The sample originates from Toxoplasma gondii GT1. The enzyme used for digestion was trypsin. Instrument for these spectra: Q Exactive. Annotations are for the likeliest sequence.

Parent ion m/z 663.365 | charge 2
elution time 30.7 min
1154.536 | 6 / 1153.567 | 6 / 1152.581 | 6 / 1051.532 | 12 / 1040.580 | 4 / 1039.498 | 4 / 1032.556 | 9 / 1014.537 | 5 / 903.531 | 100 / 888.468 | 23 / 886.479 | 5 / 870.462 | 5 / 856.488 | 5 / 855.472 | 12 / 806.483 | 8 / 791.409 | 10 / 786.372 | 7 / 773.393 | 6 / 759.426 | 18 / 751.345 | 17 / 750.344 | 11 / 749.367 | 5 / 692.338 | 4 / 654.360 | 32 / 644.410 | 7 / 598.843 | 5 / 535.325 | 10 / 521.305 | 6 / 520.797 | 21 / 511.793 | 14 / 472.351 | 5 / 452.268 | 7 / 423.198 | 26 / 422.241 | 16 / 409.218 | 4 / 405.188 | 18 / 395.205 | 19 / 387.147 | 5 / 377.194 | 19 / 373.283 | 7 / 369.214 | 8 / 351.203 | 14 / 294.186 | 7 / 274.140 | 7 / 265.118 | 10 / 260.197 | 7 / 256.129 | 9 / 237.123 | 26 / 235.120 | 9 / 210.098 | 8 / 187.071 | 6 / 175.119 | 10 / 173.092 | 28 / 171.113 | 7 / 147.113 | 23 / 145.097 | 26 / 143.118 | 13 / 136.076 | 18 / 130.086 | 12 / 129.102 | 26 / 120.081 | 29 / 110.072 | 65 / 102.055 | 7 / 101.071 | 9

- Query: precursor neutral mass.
  The neutral mass is 1324.715 Da, from (m/z − 1.00728) × 2.

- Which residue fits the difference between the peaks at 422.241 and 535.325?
  It works out to 113.084, which fits leucine or isoleucine (L/I) (residue mass 113.084).

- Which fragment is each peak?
  102.055  a1
110.072  imm(H)
120.081  imm(F)
129.102  y1-H2O
130.086  y1-NH3
143.118  int. AV-CO
145.097  int. TA-CO
147.113  y1
171.113  int. AV
173.092  int. TA
187.071  b2
235.120  int. HP
294.186  y2
351.203  y3
369.214  int. PTAV
395.205  a4
405.188  b4-H2O
422.241  y4
423.198  b4
452.268  y9(2+)
511.793  y10-H2O(2+)
520.797  y10(2+)
535.325  y5
598.843  y12(2+)
654.360  p-H2O(2+)
692.338  b7
773.393  b8-H2O
791.409  b8
806.483  y8
886.479  b9-H2O
903.531  y9
1014.537  b11-H2O
1032.556  b11
1040.580  y10

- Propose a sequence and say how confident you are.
  * EGVHPTAVIAGFK	0.99